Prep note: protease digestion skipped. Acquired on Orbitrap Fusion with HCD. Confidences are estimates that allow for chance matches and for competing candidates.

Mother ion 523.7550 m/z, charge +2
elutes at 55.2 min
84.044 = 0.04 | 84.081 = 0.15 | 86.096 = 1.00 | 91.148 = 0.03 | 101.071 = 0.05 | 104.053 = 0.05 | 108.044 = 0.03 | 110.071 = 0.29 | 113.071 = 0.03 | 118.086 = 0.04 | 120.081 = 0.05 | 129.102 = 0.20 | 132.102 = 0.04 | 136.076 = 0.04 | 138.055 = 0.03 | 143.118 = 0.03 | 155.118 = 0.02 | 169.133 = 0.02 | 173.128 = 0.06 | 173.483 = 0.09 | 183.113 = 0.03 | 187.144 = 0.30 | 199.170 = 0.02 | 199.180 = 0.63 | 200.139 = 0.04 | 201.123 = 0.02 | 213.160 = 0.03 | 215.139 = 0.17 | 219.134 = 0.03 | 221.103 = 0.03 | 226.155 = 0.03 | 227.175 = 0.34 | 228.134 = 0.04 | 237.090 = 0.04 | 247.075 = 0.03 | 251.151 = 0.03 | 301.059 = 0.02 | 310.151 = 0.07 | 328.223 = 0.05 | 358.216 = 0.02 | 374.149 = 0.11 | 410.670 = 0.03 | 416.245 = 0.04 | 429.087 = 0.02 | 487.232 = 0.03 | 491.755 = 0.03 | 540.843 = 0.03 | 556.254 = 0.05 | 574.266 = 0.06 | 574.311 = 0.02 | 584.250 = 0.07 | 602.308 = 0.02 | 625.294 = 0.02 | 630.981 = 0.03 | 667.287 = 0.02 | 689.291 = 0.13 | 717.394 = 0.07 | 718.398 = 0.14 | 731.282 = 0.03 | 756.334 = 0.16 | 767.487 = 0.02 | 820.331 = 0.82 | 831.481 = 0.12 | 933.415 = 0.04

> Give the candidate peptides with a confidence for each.
- LIMDSLHM(+15.99)A (confidence 0.99)

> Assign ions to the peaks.
86.096 (immonium L/I), 104.053 (immonium M), 110.071 (immonium H), 173.128 (int SL-CO), 183.113 (int SL-H2O), 199.180 (a2), 201.123 (int SL), 227.175 (b2), 237.090 (y2), 247.075 (int MD), 251.151 (int LH), 310.151 (y3-CH4SO), 358.216 (b3), 374.149 (y3), 410.670 (y7^2+), 487.232 (y4), 491.755 (precursor-CH4SO^2+), 556.254 (y5-H2O), 574.266 (y5), 625.294 (y6-CH4SO), 689.291 (y6), 756.334 (y7-CH4SO), 820.331 (y7), 933.415 (y8)